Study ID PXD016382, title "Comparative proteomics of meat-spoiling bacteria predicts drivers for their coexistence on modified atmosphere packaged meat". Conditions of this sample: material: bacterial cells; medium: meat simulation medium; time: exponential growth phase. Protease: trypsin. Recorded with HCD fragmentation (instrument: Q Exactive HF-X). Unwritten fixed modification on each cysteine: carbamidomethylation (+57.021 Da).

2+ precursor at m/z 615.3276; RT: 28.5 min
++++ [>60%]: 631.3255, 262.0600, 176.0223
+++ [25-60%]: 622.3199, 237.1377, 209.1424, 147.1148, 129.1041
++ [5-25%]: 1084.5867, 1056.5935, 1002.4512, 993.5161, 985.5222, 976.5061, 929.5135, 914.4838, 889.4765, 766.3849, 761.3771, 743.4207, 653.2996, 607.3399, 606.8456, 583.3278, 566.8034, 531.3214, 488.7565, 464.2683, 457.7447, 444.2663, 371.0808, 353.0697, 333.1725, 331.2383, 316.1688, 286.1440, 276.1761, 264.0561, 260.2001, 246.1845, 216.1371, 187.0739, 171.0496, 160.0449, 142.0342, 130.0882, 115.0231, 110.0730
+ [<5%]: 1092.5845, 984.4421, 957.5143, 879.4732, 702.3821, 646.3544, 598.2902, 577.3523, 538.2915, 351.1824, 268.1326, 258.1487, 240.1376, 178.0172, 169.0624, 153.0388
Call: HVNIISSGGM(+15.99)AK
Chance of being right: 99%
Other candidates: none close
Mods: oxidation on M10
Chemical formula: C51H88N16O17S
Theoretical neutral mass: 1228.6234 Da
Mass error: +14.0 ppm
Explained intensity: 31%
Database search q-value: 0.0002
Species: Carnobacterium maltaromaticum
Peak identities: 110.07 [imm H], 129.10 [y1-H2O], 130.09 [y1-NH3], 147.11 [y1], 209.14 [a2], 237.14 [b2], 333.17 [b3-H2O], 351.18 [b3], 464.27 [b4], 577.35 [b5], 583.33 [p-CH4SO²⁺], 653.30 [y7], 702.38 [y8-CH4SO], 766.38 [y8], 879.47 [y9], 929.51 [y10-CH4SO], 993.52 [y10], 1092.58 [y11]